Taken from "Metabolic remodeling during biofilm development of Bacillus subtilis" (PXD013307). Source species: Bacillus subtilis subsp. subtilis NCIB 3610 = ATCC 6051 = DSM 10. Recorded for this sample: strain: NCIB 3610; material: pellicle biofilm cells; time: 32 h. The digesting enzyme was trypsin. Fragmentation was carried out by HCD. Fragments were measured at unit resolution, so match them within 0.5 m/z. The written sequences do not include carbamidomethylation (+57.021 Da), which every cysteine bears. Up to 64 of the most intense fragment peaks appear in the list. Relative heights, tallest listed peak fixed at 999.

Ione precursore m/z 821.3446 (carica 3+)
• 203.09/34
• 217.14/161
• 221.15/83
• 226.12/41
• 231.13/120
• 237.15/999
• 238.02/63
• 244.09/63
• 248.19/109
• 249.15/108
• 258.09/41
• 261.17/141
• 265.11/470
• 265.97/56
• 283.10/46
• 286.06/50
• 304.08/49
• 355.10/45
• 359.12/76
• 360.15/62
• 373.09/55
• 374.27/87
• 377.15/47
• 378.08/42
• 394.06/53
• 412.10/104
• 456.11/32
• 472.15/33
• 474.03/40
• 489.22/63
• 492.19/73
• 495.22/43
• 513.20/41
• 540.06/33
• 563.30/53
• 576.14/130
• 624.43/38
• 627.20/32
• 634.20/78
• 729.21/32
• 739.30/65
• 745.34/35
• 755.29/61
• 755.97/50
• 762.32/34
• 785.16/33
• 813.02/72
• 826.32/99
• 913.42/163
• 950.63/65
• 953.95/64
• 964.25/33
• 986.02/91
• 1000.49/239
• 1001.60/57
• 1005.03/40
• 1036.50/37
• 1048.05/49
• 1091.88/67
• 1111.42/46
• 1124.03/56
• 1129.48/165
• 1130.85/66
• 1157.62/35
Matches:
1. TDSSTAM[+15.9949]QDMREEAMQAADETK | 95%
Modified residues: oxidation on M7
Calculated mass: 2461.0043 Da
Error: +3.1 ppm
Explained intensity: 16%
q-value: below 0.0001
Source protein: Uncharacterized protein YtxH (ytxH, P40780)
Measured neutral mass: 2461.012 Da
Order not fixed by the main ion series: T1-D2, T5-Q8, M10-M15, Q16-D19, T21-K22
Fragment ions: 217.14: b2+ | 231.13: y2-NH3+ | 248.19: y2+ | 986.02: y17++ or b18++ | 813.02: y14++ | 755.29: y13++ | 373.09: b4-H2O+ | 286.06: b3-H2O+ | 304.08: b3+ | 377.15: y3+ | 1036.50: y18++ | 745.34: y7-NH3+ | 762.32: y7+